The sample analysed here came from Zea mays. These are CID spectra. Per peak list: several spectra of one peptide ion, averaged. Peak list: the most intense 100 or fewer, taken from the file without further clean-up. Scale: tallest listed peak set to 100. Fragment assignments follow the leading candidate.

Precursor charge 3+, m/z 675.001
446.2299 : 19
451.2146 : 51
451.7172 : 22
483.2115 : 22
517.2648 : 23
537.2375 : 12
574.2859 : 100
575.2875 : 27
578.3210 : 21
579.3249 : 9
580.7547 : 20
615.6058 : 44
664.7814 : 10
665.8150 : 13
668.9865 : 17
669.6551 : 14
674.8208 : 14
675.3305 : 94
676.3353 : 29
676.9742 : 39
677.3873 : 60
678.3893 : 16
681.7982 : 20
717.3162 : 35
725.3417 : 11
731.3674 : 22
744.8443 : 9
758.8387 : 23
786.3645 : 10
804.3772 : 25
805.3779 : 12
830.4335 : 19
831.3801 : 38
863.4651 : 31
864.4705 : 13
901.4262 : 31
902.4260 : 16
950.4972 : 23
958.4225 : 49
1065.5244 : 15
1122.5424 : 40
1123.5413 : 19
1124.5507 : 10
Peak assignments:
m/z 446.2299: y4
m/z 517.2648: y5
m/z 574.2859: y6
m/z 804.3772: y8
m/z 901.4262: y9
m/z 451.2146: y9++
m/z 537.2375: y11++
m/z 580.7547: y12++
m/z 578.3210: b5
m/z 677.3873: b6
m/z 863.4651: b7
m/z 950.4972: b8
m/z 1065.5244: b9
m/z 1122.5424: b10
m/z 725.3417: b13++
m/z 786.3645: y8-H2O
m/z 664.7814: y13-H2O++
m/z 665.8150: b12-H2O++
m/z 744.8443: b14-H2O++
m/z 668.9865: precursor-H2O+++
m/z 451.7172: y9++ iso1
m/z 575.2875: y6 iso1
m/z 579.3249: b5 iso1
m/z 678.3893: b6 iso1
m/z 805.3779: y8 iso1
m/z 864.4705: b7 iso1
m/z 902.4260: y9 iso1
m/z 1123.5413: b10 iso1
m/z 1124.5507: b10 iso2
Putative IDs:
- LLDHVVWSN(deam)GPETGAAAER - 99%
Modified residues: deamidation on N9; Molecular formula: C88H135N25O30; Backbone bonds with an ion: 10 of 18; Order taken from the database: L1-V5, E12-T13, A16-R19